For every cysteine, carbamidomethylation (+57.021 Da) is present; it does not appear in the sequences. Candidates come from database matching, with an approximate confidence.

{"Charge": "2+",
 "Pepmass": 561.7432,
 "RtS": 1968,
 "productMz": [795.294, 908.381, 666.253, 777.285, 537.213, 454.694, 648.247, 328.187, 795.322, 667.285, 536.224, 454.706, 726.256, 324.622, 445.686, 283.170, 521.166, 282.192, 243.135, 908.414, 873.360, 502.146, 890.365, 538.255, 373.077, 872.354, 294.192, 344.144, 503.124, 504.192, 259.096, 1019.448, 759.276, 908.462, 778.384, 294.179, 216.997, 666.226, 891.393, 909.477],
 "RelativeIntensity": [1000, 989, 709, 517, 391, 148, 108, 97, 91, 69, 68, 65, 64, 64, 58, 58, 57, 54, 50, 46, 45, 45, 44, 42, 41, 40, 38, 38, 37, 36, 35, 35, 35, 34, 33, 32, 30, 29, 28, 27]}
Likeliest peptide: DVIEEY[Phospho]FK
Estimated probability: 99%
Modifications: phosphorylation on Y6
Molecular formula: C49H72N9O19P
Calculated monoisotopic mass: 1121.4682 Da
Species: Homo sapiens
What each peak is:
- y2, 294.179
- y3, 537.213
- y4, 666.253
- y5, 795.294
- y6, 908.381
- y6²⁺, 454.694
- b3, 328.187
- y4-H2O, 648.247
- y4-H2O²⁺, 324.622
- y5-H2O, 777.285
- y6-H2O, 890.365
- y6-H2O²⁺, 445.686
- IE internal, 243.135
- EY[Phospho] internal, 373.077

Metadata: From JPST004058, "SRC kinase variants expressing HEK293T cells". The sample comes from Homo sapiens. The sample: strain: HEK293T; material: cell lysate; extract: TiO2 phosphopeptide enrichment. Enzyme: trypsin.